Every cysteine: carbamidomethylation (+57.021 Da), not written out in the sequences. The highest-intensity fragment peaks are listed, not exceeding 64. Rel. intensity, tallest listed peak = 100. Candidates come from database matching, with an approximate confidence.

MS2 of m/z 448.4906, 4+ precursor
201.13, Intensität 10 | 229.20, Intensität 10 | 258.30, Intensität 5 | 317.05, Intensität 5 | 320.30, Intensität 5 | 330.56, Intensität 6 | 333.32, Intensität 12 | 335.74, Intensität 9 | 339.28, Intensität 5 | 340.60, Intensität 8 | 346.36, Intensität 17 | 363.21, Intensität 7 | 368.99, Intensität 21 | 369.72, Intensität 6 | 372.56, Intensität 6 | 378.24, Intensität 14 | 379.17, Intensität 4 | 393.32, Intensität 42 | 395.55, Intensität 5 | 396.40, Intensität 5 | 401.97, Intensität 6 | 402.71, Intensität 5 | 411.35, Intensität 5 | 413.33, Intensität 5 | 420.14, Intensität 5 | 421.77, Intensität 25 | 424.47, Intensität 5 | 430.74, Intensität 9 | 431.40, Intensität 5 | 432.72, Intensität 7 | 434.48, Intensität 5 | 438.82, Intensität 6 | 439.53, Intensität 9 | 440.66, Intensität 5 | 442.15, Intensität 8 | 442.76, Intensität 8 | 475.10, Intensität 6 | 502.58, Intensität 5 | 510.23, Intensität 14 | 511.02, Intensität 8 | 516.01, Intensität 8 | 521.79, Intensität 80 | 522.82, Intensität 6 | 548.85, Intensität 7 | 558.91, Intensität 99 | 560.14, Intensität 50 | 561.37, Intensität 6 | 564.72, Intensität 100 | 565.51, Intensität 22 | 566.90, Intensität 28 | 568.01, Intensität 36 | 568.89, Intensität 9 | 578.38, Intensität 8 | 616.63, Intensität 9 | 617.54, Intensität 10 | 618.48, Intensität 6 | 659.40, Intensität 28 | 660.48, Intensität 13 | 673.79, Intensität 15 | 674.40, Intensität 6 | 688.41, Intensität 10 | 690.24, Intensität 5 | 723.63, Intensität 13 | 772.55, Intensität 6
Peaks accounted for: 346.36 -> y3, 659.40 -> y6, 772.55 -> y7, 568.01 -> y11++, 521.79 -> y15+++, 564.72 -> y16+++, 229.20 -> b2, 566.90 -> b11++, 616.63 -> b12++, 673.79 -> b13++, 723.63 -> b14++, 201.13 -> a2, 510.23 -> b10++ or y10-H2O++, 660.48 -> y6 M+1
Candidate peptides:
  VENADKPGHAIVDVAQK | near certain
PTMs: none
Chemical formula: C77H127N23O26
Calculated monoisotopic mass: 1789.9323 Da
Matched intensity: 41%
Cleavages seen: 8 of 16
Order not shown by the fragments: N3-K6, P7-A10, A15-K17

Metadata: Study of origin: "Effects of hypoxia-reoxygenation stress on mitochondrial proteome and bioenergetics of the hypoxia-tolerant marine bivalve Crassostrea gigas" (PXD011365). Species of origin: Magallana gigas. Sample details: material: gill mitochondria; extract: phosphoprotein-enriched mitochondrial proteins. Protease used: trypsin. The fragment scans are low resolution (about ±0.5 m/z).